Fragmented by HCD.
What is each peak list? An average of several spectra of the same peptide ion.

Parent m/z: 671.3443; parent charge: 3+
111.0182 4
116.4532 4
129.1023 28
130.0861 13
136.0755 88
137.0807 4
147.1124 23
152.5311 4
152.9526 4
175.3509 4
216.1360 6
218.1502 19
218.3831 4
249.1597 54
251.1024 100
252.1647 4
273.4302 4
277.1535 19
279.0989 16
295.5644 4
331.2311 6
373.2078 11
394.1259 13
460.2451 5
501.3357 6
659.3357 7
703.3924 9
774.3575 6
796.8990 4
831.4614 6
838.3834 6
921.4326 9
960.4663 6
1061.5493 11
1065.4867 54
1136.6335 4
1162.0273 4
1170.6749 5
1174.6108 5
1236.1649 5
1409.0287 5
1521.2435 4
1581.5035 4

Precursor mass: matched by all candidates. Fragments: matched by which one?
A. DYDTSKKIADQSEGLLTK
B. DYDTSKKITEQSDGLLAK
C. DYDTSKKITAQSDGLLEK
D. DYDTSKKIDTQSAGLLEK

Option B. b and y ions matched to peaks: 6 for A, 12 for B, 7 for C and 6 for D.

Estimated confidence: 99%
Annotated peaks: 129.1023: y1-H2O+ | 130.0861: y1-NH3+ | 136.0755: immonium Y | 137.0807: immonium Y iso1 | 147.1124: y1+ | 216.1360: int SK | 218.1502: y2+ | 251.1024: a2+ | 279.0989: b2+ | 331.2311: y3+ | 394.1259: b3+ | 501.3357: y5+ | 703.3924: y7+ | 831.4614: y8+ | 838.3834: b7+ | 960.4663: y9+ | 1061.5493: y10+ | 1174.6108: y11+